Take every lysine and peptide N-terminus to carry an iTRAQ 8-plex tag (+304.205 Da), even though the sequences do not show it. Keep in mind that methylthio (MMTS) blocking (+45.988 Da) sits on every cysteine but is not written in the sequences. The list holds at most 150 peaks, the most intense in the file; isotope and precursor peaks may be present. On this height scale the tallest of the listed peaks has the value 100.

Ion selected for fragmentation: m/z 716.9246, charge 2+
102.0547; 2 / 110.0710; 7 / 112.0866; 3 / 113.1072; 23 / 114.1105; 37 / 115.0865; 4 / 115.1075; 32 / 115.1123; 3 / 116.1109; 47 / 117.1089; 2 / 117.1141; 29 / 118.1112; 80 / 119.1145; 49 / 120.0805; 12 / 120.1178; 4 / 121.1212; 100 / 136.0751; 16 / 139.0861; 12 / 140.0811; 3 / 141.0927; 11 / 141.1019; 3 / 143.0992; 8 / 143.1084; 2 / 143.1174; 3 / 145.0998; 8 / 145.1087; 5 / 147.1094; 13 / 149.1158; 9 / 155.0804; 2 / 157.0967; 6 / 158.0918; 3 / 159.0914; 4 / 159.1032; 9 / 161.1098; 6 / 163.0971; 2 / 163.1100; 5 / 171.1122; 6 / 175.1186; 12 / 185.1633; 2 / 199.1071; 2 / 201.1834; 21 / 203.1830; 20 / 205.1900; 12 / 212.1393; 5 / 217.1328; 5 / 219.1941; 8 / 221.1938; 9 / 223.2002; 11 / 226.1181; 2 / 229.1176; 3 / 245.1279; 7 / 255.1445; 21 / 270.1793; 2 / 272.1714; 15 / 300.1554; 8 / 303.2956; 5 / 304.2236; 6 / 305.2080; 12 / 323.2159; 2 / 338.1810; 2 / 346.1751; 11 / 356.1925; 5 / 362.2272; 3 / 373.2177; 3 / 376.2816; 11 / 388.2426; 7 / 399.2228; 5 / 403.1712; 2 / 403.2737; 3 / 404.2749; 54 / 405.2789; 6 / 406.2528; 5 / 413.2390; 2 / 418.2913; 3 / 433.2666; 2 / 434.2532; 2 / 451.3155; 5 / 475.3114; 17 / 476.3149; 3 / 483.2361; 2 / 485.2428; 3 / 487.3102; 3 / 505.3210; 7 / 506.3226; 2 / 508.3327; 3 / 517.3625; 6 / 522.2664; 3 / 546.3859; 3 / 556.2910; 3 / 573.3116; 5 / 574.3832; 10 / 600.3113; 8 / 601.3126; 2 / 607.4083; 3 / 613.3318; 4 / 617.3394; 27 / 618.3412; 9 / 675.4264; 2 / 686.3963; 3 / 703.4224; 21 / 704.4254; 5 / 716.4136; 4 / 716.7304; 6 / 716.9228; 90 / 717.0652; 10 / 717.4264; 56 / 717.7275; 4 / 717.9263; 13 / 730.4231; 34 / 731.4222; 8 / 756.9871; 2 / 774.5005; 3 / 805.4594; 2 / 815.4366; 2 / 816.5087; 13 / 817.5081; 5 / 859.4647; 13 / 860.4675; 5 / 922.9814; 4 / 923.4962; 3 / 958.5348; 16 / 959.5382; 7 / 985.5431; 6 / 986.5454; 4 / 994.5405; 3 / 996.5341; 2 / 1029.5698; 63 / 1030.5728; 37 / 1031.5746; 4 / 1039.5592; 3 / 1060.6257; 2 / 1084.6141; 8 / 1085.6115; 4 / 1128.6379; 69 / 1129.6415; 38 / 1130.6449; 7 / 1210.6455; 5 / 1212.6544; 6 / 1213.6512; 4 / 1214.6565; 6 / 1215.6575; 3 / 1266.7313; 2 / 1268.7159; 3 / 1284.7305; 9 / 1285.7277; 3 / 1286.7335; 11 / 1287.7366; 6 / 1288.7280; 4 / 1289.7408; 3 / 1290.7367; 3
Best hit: VAVEIPFTPR
ID confidence: 99%
Competing matches: nothing close
Mods: only the fixed ones | Calculated mass: 1431.8393 Da | Precursor mass error: -3.2 ppm | Bond coverage: 8 of 9 | Observed mass: 1431.835 Da | Termini: one end was not made by the enzyme | Order not shown by the fragments: P6-F7
Identified fragments:
imm(E): 102.05
imm(R-NH3): 112.09
tag reporter: 113.11
tag reporter: 114.11
tag reporter: 115.11
tag reporter: 115.11
tag reporter: 116.11
tag reporter: 117.11
tag reporter: 117.11
tag reporter: 118.11
tag reporter: 119.11
tag reporter: 120.12
tag reporter: 121.12
internal-AV-CO: 143.12
y(1)-NH3: 158.09
internal-AV: 171.11
y(1): 175.12
internal-TP: 199.11
internal-PF-CO: 217.13
internal-VE: 229.12
internal-PF: 245.13
y(2)-NH3: 255.14
y(2): 272.17
internal-AVE: 300.16
internal-PFT: 346.18
y(3)-NH3: 356.19
y(3): 373.22
a(1): 376.28
b(1): 404.27
b(1) iso1: 405.28
internal-AVEI: 413.24
b(2): 475.31
b(2) iso1: 476.31
a(3): 546.39
b(3): 574.38
y(5)-NH3: 600.31
y(5)-NH3 iso1: 601.31
y(5): 617.34
y(5) iso1: 618.34
b(4): 703.42
b(4) iso1: 704.43
precursor^2: 716.92
precursor^2 iso1: 717.43
precursor^2 iso2: 717.93
y(6): 730.42
y(6) iso1: 731.42
b(5): 816.51
b(5) iso1: 817.51
y(7): 859.46
y(7) iso1: 860.47
y(8): 958.53
y(8) iso1: 959.54
y(9): 1029.57
y(9) iso1: 1030.57
y(9) iso2: 1031.57
b(7): 1060.63

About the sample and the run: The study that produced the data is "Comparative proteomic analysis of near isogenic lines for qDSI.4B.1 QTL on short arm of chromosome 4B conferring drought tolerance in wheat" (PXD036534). Derived from Triticum aestivum. The sample: strain: near-isogenic line pair qDSI.4B.1-8; material: flag leaf; time: 7 days after anthesis; fraction: 8. For digestion, trypsin was used. Note that the instrument was Q Exactive HF.